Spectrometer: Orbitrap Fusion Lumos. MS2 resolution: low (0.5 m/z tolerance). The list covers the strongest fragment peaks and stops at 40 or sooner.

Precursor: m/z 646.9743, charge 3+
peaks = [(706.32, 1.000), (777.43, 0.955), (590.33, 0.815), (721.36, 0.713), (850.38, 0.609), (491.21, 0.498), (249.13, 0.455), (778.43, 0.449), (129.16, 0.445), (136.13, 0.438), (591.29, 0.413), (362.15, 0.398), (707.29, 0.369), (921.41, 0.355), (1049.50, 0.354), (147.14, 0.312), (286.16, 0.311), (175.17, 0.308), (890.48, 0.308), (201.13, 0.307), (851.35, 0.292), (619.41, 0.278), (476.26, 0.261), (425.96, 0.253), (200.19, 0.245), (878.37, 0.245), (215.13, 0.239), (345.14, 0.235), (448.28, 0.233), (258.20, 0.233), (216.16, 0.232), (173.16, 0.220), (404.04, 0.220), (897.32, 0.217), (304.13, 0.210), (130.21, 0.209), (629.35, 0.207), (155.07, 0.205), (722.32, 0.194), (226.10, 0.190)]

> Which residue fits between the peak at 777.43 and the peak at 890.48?
With a residue mass of 113.08, leucine or isoleucine (L/I) matches the gap of 113.05.

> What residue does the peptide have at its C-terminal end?
R = arginine.

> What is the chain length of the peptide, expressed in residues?
It has 17 residues.

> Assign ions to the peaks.
- y1, 175.17
- y4, 491.21
- y5, 619.41
- y6, 706.32
- y7, 777.43
- y8, 890.48
- b2, 249.13
- b3, 362.15
- b4, 476.26
- b5, 590.33
- b6, 721.36
- b7, 850.38
- b7^2+, 425.96
- b8, 921.41
- b9, 1049.50
- b3-NH3, 345.14
- a4, 448.28
- b5 13C, 591.29
- y6 13C, 707.29
- b6 13C, 722.32
- y7 13C, 778.43
- b7 13C, 851.35

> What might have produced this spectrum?
[-17.0265]-QHLNNMEAQLASQSTQR
P(correct): 99%